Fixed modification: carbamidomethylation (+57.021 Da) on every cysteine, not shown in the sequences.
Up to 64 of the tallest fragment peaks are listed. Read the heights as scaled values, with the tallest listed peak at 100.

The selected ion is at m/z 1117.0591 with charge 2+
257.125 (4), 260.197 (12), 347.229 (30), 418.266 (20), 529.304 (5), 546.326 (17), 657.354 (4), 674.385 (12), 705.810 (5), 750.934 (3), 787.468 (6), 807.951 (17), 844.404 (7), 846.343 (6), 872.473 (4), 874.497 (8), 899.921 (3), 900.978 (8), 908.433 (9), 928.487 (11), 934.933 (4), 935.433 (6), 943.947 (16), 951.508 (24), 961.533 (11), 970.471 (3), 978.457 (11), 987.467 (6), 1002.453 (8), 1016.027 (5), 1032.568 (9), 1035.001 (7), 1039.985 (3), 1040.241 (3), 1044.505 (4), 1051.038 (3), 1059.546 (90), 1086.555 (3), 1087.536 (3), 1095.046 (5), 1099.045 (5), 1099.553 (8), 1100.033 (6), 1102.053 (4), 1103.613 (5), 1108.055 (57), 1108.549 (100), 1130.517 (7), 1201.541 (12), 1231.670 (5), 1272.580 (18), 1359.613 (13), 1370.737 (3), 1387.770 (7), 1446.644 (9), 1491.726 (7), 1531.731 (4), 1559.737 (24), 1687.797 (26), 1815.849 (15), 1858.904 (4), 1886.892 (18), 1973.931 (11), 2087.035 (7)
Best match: DSETGENIRQAASSLQQASLK
Reliability: 0.99
PTMs: none | Chemical formula: C90H153N29O37 | Calculated monoisotopic mass: 2232.0982 Da | Mass error: +2.4 ppm | Explained intensity: 91% | Cleavages seen: 20 of 20 | Protein match: Stress-70 protein, mitochondrial (Hspa9, P38647) | Position in protein: 626-646 | Taxon: Mus musculus | Residues whose order the peaks leave open: none
Assignments:
- internal-QQ, 257.13
- y2, 260.20
- y3, 347.23
- y4, 418.27
- y5-NH3, 529.30
- y5, 546.33
- y6-NH3, 657.35
- y6, 674.39
- y14^2, 750.93
- y7, 787.47
- y15^2, 807.95
- b16^2, 844.40
- b8, 846.34
- y16^2, 872.47
- y8, 874.50
- b17-NH3^2, 899.92
- y17^2, 900.98
- b17^2, 908.43
- b18-H2O^2, 934.93
- b18-NH3^2, 935.43
- b18^2, 943.95
- y18^2, 951.51
- y9, 961.53
- b19-H2O^2, 978.46
- b19^2, 987.47
- b9, 1002.45
- y19^2, 1016.03
- y10, 1032.57
- b20-H2O^2, 1035.00
- y20-NH3^2, 1051.04
- y20^2, 1059.55
- y11, 1103.61
- prec-H2O^2, 1108.06
- prec-NH3^2, 1108.55
- b10, 1130.52
- b11, 1201.54
- y12, 1231.67
- b12, 1272.58
- b13, 1359.61
- y13-NH3, 1370.74
- y13, 1387.77
- b14, 1446.64
- a15, 1531.73
- b15, 1559.74
- b16, 1687.80
- b17, 1815.85
- a18, 1858.90
- b18, 1886.89
- b19, 1973.93
- b20, 2087.04

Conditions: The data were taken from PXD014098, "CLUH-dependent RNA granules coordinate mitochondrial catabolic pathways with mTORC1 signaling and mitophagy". Sample species: Mus musculus. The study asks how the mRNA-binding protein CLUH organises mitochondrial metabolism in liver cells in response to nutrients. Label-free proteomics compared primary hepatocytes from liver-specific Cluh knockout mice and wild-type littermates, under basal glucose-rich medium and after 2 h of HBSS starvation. Experimental condition: material: primary hepatocytes; genotype: liver-specific Cluh knockout. Enzymatic digestion was performed using trypsin. Data were collected with HCD fragmentation on Q Exactive.